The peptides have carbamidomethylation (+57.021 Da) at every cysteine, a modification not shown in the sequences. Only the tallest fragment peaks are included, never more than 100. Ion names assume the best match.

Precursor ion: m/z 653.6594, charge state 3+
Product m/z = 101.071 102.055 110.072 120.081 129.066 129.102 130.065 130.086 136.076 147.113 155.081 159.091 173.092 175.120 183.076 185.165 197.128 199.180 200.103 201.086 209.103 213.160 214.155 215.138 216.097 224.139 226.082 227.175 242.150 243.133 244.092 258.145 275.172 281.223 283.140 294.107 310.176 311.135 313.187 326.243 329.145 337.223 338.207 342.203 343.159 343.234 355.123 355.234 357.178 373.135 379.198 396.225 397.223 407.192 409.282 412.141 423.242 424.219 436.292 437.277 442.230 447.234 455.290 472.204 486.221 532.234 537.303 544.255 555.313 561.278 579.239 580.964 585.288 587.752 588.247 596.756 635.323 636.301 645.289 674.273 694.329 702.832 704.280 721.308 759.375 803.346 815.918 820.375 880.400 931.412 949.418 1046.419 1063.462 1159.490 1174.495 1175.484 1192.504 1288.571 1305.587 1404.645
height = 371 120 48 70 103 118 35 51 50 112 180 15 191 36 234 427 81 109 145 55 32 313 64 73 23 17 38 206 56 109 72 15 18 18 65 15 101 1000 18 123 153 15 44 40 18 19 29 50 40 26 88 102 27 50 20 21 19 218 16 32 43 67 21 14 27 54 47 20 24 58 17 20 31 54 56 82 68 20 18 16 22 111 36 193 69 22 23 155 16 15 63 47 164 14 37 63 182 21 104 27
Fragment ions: 147.113 y1 +K, 310.176 y2 +Y, 447.234 y3 +H, 561.278 y4 +N, 721.308 y5 +C, 820.375 y6 +V, 949.418 y7 +E, 1063.462 y8 +N, 532.234 y8(2+), 1192.504 y9 +E, 596.756 y9(2+), 1305.587 y10 +I, 1404.645 y11 +V, 702.832 y11(2+), 759.375 y12(2+) +L, 815.918 y13(2+) +L, 201.086 b2 +EA, 329.145 b3 +Q, 442.230 b4 +L, 555.313 b5 +L, 129.102 y1-H2O, 130.086 y1-NH3, 544.255 y4-NH3, 704.280 y5-NH3, 803.346 y6-NH3, 931.412 y7-H2O, 1174.495 y9-H2O, 1175.484 y9-NH3, 587.752 y9-H2O(2+), 588.247 y9-NH3(2+), 1288.571 y10-NH3, 183.076 b2-H2O, 311.135 b3-H2O, 424.219 b4-H2O, 537.303 b5-H2O, 102.055 a1, 173.092 a2, 185.165 int. LV-CO, 199.180 int. LL-CO, 200.103 int. AQ, 213.160 int. LV, 214.155 int. QL-CO, 215.138 int. IE-CO, 216.097 int. EN-CO, 226.082 int. EN-H2O, 227.175 int. LL, 242.150 int. QL, 243.133 int. IE, 244.092 int. EN, 313.187 int. AQL, 326.243 int. LLV, 342.203 int. VIE, 343.159 int. NEV, 355.123 int. ENE-H2O, 355.234 int. QLL, 357.178 int. IEN, 373.135 int. ENE, 412.141 int. CNH, 455.290 int. LVIE, 472.204 int. ENEV, 486.221 int. IENE, 101.071 immonium Q, 110.072 immonium H, 136.076 immonium Y
First choice: EAQLLVIENEVCNHYK, 0.99
Chemical formula: C85H135N23O28S
Calculated mass: 1957.9568 Da
Precursor mass error: -0.2 ppm
Share of listed intensity explained: 82%
Backbone bonds with an ion: 14 of 15
Protein: Apolipoprotein(a) (LPA, P08519)
Organism: Homo sapiens
Residues whose order the peaks leave open: E1-A2

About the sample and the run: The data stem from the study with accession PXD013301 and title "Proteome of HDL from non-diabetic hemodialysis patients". The sample is from Homo sapiens. Recorded for this sample: material: HDL from plasma; clinical group: hemodialysis, non-diabetic. Protein cleavage by trypsin. MS/MS acquired on Q Exactive.